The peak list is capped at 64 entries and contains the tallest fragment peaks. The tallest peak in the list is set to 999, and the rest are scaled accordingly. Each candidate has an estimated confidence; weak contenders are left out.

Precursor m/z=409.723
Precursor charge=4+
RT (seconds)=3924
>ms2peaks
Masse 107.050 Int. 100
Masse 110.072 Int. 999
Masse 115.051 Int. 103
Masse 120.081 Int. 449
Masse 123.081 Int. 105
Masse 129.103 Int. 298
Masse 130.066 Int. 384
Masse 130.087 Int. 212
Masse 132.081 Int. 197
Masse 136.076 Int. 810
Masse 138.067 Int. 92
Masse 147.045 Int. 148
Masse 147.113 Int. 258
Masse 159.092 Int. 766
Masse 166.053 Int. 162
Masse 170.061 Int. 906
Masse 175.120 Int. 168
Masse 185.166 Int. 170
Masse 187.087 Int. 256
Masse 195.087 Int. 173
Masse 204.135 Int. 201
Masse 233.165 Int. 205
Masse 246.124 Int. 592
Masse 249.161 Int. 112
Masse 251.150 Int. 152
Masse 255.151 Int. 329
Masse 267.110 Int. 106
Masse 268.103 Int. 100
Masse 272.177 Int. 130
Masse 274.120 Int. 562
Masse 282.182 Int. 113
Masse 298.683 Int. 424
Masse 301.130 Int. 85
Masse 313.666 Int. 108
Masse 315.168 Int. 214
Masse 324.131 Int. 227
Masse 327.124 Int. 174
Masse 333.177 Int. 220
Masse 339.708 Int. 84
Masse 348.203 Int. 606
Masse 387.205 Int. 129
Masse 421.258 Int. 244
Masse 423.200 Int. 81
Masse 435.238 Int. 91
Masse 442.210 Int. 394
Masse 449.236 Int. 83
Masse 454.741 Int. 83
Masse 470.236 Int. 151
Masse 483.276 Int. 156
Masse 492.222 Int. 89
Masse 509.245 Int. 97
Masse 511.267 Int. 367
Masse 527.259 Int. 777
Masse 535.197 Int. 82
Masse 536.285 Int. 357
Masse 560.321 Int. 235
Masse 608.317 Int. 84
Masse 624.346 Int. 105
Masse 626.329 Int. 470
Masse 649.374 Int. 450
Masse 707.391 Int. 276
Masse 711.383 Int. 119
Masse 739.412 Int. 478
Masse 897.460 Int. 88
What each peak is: 110.072 imm H, 129.103 y1-H2O, 130.087 y1-NH3, 136.076 imm Y, 147.113 y1, 159.092 imm W, 195.087 internal-GH, 204.135 y2, 246.124 internal-SW-CO, 251.150 internal-LH, 267.110 internal-HE, 274.120 internal-SW, 301.130 internal-HY, 313.666 y6^2, 315.168 y3-H2O, 324.131 internal-GHE, 333.177 y3, 348.203 b3, 387.205 internal-ISW, 423.200 internal-VGHE, 435.238 b11^3, 449.236 b7^2, 454.741 y8-NH3^2, 470.236 y4, 509.245 y5-H2O, 511.267 b4, 527.259 y5, 608.317 y6-H2O, 624.346 b5, 626.329 y6, 711.383 b6, 739.412 y7, 897.460 b7
Call: PLHYISWLVGHEGK
Confidence in the match: 99%
Modifications: none
Molecular formula: C78H114N20O19
Calculated monoisotopic mass: 1634.8569 Da
Explained intensity: 58%
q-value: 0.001
Stretches of unproven order: P1-H3

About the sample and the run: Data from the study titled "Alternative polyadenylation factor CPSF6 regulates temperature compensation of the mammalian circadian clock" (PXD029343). In terms of species, the sample is from Homo sapiens. Experimental condition: strain: U-2 OS; material: cells. Enzymatic digestion was performed using trypsin. MS/MS on Q Exactive HF, fragmentation by HCD.